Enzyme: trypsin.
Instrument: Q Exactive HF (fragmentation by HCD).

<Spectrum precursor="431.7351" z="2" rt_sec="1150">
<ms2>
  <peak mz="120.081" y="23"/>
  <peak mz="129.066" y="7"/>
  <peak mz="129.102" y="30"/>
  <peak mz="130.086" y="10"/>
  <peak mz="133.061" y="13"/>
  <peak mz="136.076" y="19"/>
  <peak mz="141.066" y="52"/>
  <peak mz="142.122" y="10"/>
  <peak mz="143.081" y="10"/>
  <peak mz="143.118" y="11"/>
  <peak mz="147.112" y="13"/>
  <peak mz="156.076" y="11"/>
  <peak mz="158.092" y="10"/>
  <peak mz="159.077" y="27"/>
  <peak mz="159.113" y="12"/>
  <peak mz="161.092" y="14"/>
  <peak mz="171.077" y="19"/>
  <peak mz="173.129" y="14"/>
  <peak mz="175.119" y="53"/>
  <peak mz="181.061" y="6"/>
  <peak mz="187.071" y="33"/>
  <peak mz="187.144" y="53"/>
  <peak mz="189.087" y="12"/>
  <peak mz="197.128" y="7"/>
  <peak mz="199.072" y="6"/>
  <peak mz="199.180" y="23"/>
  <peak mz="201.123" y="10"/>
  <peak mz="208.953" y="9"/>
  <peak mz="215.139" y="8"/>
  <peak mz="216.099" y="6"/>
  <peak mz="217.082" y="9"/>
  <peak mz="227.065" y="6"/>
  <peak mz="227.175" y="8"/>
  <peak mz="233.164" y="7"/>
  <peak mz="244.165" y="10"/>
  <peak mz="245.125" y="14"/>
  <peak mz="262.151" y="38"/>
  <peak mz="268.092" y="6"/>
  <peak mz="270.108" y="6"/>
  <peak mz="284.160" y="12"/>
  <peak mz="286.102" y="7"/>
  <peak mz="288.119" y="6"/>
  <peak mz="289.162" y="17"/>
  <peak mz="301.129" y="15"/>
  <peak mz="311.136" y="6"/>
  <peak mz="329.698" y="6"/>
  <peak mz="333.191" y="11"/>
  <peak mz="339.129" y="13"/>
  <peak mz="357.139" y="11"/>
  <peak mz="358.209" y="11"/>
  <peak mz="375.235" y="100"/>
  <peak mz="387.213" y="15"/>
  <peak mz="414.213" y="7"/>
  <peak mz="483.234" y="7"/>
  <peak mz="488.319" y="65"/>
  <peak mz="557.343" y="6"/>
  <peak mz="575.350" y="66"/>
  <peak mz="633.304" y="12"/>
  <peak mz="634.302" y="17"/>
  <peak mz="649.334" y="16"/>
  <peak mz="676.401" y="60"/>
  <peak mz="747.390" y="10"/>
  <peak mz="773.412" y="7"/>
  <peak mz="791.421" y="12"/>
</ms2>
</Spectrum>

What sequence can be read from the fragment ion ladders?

The precursor is at m/z 431.7351, its charge is 2+, and its neutral mass is 861.456 Da.

For the y series, read from the C-terminus and start from water plus a proton (19.018):
y1 175.119: +156.101 = R
y2 262.151: +87.032 = S
y3 375.235: +113.084 = L/I
y4 488.319: +113.084 = L/I
y5 575.350: +87.031 = S
y6 676.401: +101.051 = T
y7 791.421: +115.020 = D
Last y ion to MH+: 71.04 = A

b series (read from the N-terminus; start 1.007, a proton):
b(n) 187.071: +186.064 = a gap consistent with W, or A + D, or E + G
b(n) 288.119: +101.048 = T

We match the spectrum to ADTSILSR, calculated mass 861.456 Da. The mass differences alone cannot distinguish L from I.

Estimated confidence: 99%
Fragment matches:
158.092 y1-NH3
159.077 a2
161.092 int. TS-CO
171.077 int. TS-H2O
173.129 int. SI-CO
175.119 y1
187.071 b2
189.087 int. TS
199.072 int. DT-H2O
199.180 int. IL-CO
201.123 int. SI
217.082 int. DT
227.175 int. IL
245.125 y2-NH3
262.151 y2
270.108 b3-H2O
288.119 b3
329.698 y6-H2O(2+)
357.139 b4-H2O
358.209 y3-NH3
375.235 y3
387.213 y7-H2O(2+)
488.319 y4
557.343 y5-H2O
575.350 y5
676.401 y6
773.412 y7-H2O
791.421 y7